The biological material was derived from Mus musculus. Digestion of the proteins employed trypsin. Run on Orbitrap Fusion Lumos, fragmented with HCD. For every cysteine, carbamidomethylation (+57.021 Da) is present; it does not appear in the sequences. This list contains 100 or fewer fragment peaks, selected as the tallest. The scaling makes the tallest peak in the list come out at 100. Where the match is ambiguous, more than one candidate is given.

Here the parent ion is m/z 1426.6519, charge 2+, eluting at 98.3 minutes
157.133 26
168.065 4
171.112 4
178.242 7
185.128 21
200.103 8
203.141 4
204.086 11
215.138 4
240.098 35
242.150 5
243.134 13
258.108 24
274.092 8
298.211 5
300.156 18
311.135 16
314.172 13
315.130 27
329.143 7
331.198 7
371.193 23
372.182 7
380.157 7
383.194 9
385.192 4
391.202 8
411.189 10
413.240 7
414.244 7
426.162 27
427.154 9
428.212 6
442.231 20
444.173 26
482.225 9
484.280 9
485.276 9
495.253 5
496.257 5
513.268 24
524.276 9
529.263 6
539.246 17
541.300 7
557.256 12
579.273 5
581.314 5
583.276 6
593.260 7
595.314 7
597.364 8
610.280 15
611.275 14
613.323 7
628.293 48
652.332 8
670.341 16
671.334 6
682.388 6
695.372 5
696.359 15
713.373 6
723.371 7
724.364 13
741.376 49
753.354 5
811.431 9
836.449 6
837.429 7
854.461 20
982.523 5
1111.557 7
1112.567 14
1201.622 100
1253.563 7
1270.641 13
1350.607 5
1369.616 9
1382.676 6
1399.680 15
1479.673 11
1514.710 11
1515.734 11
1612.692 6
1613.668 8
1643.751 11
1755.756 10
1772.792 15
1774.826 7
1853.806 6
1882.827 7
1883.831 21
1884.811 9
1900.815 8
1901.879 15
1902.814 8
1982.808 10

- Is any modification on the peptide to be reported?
  Yes, it carries phosphorylation on S14.

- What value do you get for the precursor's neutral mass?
  The calculation (m/z − 1.00728) × 2 returns 2851.289 Da.

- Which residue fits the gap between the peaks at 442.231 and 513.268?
  Peak-to-peak difference 71.037; matches alanine (A), residue mass 71.037.

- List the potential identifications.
  AIEQADLLQEEDES(ph)PRSVLEEMGLA 0.98

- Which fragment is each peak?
  157.133 = a2 | 171.112 = internal GL | 185.128 = b2 | 200.103 = internal QA | 203.141 = y2 | 215.138 = internal IE-CO | 240.098 = internal EQ-H2O | 242.150 = y3-H2O | 243.134 = internal IE | 258.108 = internal EQ | 300.156 = internal ADL | 311.135 = internal EQA-H2O | 314.172 = b3 | 315.130 = internal QAD | 329.143 = internal EQA | 371.193 = internal IEQ | 391.202 = y4 | 413.240 = internal ADLL | 428.212 = internal QADL | 442.231 = b4 | 444.173 = internal EQAD | 484.280 = internal LLQE | 485.276 = a5 | 495.253 = b5-H2O | 513.268 = b5 | 610.280 = b6-H2O | 611.275 = b6-NH3 | 628.293 = b6 | 682.388 = internal PRSVLE | 723.371 = b7-H2O | 741.376 = b7 | 836.449 = b8-H2O | 837.429 = b8-NH3 | 854.461 = b8 | 982.523 = b9 | 1111.557 = b10 | 1201.622 = y11 | 1270.641 = y12-H3PO4 | 1350.607 = y12-H2O | 1399.680 = y13-H3PO4 | 1479.673 = y13-H2O | 1514.710 = y14-H3PO4 | 1612.692 = y14 | 1643.751 = y15-H3PO4 | 1772.792 = y16-H3PO4

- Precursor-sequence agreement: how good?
  The theoretical value, m/z 1426.6490, yields a relative error of +2.0 ppm.

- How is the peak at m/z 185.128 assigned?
  The signal at m/z 185.128 is annotated b2: the first 2 residues (AI), charge 1+.

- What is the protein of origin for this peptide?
  AP-1 complex subunit sigma-1A (Ap1s1, P61967), residues 134 to 158.